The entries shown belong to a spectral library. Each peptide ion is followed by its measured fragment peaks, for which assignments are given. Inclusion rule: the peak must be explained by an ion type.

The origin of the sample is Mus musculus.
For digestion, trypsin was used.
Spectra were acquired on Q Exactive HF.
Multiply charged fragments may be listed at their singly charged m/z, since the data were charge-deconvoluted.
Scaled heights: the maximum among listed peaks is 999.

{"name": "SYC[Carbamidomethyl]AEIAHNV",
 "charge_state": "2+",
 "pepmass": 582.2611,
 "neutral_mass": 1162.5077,
 "peakList": [[102.056, 110, "immonium E"], [110.072, 145, "immonium H"], [133.043, 378, "immonium C(cam)"], [136.076, 401, "immonium Y"], [204.081, 85, "int. C[Carbamidomethyl]A-CO"], [209.104, 86, "int. AH"], [223.108, 999, "a2"], [232.075, 64, "int. C[Carbamidomethyl]A"], [251.104, 161, "b2"], [361.118, 83, "int. C[Carbamidomethyl]AE"], [369.189, 185, "y3"], [440.226, 92, "y4"], [553.309, 94, "y5"], [753.390, 77, "y7"], [913.419, 99, "y8"]]}
Est. probability: 99%

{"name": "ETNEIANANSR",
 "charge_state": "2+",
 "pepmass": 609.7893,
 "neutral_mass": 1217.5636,
 "peakList": [[102.056, 82, "a1"], [175.119, 111, "y1"], [203.103, 55, "a2"], [213.088, 102, "b2-H2O"], [216.099, 106, "int. TN"], [226.083, 112, "int. NE-H2O"], [231.098, 71, "b2"], [244.094, 234, "int. NE"], [327.131, 203, "b3-H2O"], [345.142, 64, "b3"], [357.177, 45, "int. NEI"], [376.195, 63, "y3"], [447.233, 125, "y4"], [456.174, 198, "b4-H2O"], [474.184, 87, "b4"], [561.276, 275, "y5"], [615.286, 47, "y6-NH3"], [632.313, 999, "y6"], [745.398, 438, "y7"], [874.441, 120, "y8"], [988.483, 137, "y9"]]}
Est. probability: 99%